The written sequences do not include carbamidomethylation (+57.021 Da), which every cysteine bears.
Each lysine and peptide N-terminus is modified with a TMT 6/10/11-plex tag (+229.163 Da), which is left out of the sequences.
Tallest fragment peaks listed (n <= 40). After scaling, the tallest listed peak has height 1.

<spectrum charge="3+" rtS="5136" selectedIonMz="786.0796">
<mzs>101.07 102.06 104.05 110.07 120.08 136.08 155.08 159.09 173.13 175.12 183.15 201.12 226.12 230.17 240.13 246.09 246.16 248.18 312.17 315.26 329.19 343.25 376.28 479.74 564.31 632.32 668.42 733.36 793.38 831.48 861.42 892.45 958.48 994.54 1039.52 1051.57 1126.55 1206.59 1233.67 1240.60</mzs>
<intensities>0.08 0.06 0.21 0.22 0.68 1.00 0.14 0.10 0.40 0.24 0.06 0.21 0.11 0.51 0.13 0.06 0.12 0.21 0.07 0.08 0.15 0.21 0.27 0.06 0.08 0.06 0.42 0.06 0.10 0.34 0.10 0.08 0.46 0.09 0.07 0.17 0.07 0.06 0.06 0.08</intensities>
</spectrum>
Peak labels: 175.12: y1 +R, 329.19: y3 +PG, 632.32: y6 +TAM, 733.36: y7 +T, 861.42: y9 +GA, 958.48: y10 +P, 479.74: y10^2, 1206.59: y12 +TF, 343.25: b1 +L, 668.42: b4 +PLD, 831.48: b5 +Y, 994.54: b6 +Y, 1051.57: b7 +G, 312.17: y3-NH3, 1233.67: b9-H2O, 315.26: a1, 155.08: internal PG, 173.13: internal VT-CO, 201.12: internal VT, 226.12: internal PGA, 104.05: imm(M), 120.08: imm(F), 136.08: imm(Y), 230.17: tag ion
Likeliest peptide: LPLDYYGVTFPGATTAMPGR - very high, 99%
Modified residues: only the fixed ones; Elemental formula: C106[13C]4H167N24[15N]O30S; Precursor error: +1.4 ppm; Backbone bonds with an ion: 12 of 19; Observed mass: 2355.217 Da; Residues whose order the peaks leave open: P2-D4, T9-F10, G12-A13, T15-M17, P18-G19

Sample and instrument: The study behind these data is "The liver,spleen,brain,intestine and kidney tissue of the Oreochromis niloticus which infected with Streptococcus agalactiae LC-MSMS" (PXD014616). Taxonomy: Oreochromis niloticus niloticus. Proteins were digested with trypsin. Tandem mass spectra were obtained on Q Exactive by means of HCD fragmentation.